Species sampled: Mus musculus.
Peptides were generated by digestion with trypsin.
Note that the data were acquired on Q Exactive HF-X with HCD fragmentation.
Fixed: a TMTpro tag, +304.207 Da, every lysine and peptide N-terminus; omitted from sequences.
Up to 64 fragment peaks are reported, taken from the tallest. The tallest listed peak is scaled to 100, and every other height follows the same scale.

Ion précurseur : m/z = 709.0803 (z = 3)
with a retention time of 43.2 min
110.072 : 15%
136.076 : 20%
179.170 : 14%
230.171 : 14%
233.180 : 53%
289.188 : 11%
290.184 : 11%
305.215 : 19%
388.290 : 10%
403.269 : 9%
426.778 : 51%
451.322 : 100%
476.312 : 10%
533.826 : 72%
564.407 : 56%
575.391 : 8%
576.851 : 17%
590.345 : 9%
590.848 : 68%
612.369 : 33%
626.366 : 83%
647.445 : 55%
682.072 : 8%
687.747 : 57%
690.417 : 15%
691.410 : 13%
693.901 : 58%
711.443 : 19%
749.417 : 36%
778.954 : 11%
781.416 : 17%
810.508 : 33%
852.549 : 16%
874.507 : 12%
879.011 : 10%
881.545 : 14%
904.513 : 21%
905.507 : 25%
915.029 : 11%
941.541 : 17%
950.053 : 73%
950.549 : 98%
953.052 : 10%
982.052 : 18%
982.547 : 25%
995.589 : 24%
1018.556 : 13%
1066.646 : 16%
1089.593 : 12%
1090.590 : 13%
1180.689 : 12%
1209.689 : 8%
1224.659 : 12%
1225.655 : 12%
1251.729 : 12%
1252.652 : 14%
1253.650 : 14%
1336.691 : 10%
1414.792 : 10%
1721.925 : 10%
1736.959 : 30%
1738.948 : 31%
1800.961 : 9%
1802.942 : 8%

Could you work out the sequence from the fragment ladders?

Converting the precursor at m/z 709.0803 (3+) to neutral mass gives 2124.219 Da.

Stepping through the y ions from the C-terminus, beginning from water plus a proton (19.018):
y1 451.322: +432.304 = K(+304.21)
y2 564.407: +113.085 = L/I
y3 711.443: +147.036 = M(+15.99)
y4 874.507: +163.064 = Y
Delta mass, final y ion to intact peptide (MH+): 1250.72 = an unread stretch

b ladder as read from the N-terminus, with a proton (1.007) as the base:
b2 852.549: +851.542 = tentatively D + K(+304.21), after taking off the terminal +304.21, order unknown
b4 1066.646: +214.097 = tentatively D + V, order unknown
b5 1180.689: +114.043 = N
b6 1251.729: +71.040 = A
b7 1414.792: +163.063 = Y
Interval from the last b ion to the full peptide (MH+ less H2O): 692.42 = an unread stretch

What the steps support is <851.542><214.097>NAYM[+15.9949]LK; they leave the rest open. Leu and Ile weigh the same, so both are written L.

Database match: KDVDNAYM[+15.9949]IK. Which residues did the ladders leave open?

851.542 Da is [+304.2071]-K[+304.2071]D, whose residues add up to 851.536.
214.097 Da is VD, whose residues add up to 214.095.
The whole peptide comes to 2124.207 Da, against 2124.219 measured.

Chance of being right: 99%
Peak annotations:
y1	451.322
y2	564.407
y3	711.443
y4	874.507
b2	852.549
b2^2	426.778
b3^2	476.312
b4	1066.646
b4^2	533.826
b5	1180.689
b5^2	590.848
b6	1251.729
b6^2	626.366
b7	1414.792
b8^2	781.416
y3-64	647.445
y4-64	810.508
y5-64	881.545
y6-64	995.589
y8-64	1209.689
prec-64^3	687.747
immonium Y	136.076
cleaved tag	305.215